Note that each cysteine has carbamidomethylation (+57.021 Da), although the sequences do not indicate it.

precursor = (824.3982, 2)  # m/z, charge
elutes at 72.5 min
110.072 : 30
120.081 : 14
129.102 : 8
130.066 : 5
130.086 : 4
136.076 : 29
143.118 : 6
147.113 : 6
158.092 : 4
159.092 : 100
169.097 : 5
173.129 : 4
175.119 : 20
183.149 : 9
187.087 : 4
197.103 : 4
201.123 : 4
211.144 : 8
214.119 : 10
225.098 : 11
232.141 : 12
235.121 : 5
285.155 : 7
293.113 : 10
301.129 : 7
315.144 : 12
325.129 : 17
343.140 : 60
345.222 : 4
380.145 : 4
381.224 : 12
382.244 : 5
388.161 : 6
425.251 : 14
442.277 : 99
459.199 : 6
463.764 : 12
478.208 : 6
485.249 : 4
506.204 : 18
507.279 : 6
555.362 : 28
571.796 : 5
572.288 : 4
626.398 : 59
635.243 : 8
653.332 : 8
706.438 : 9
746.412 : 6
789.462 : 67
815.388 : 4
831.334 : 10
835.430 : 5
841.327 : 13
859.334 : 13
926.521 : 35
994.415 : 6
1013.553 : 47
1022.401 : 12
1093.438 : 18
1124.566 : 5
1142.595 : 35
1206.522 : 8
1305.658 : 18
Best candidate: (fo)-QWYESHYALPLGR
Estimated confidence: 0.90
Could also be: none close
PTMs: formylation on the N-terminus
Calculated mass: 1646.7841 Da
Precursor mass error: -1.4 ppm
Matched intensity: 86%
Backbone bonds with an ion: 11 of 12
Source protein: Small ribosomal subunit protein eS8 (RPS8, P62241)
Position in protein: 111-123
Observed mass: 1646.782 Da
Residues whose order the peaks leave open: Q1-W2
Fragment matches: 110.072 [imm(H)], 136.076 [imm(Y)], 158.092 [y(1)-NH3], 159.092 [imm(W)], 175.119 [y(1)], 183.149 [internal-LP-CO], 197.103 [internal-SH-CO], 211.144 [internal-LP], 225.098 [internal-SH], 232.141 [y(2)], 293.113 [internal-YE], 301.129 [internal-HY], 315.144 [a(2)], 325.129 [b(2)-H2O], 343.140 [b(2)], 345.222 [y(3)], 380.145 [internal-YES], 388.161 [internal-SHY], 425.251 [y(4)-NH3], 442.277 [y(4)], 459.199 [internal-SHYA], 463.764 [y(8)++], 478.208 [a(3)], 485.249 [internal-HYAL], 506.204 [b(3)], 507.279 [y(9)++], 555.362 [y(5)], 571.796 [y(10)++], 626.398 [y(6)], 635.243 [b(4)], 653.332 [y(11)++], 789.462 [y(7)], 815.388 [precursor-H2O++], 841.327 [b(6)-H2O], 859.334 [b(6)], 926.521 [y(8)], 1013.553 [y(9)], 1022.401 [b(7)], 1093.438 [b(8)], 1142.595 [y(10)], 1206.522 [b(9)], 1305.658 [y(11)]

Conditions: Source species: Homo sapiens. The sample: strain: VCaP; material: prostate cancer cell line. Protein digestion was performed with trypsin. Note that the data were acquired on Q Exactive Plus with HCD fragmentation.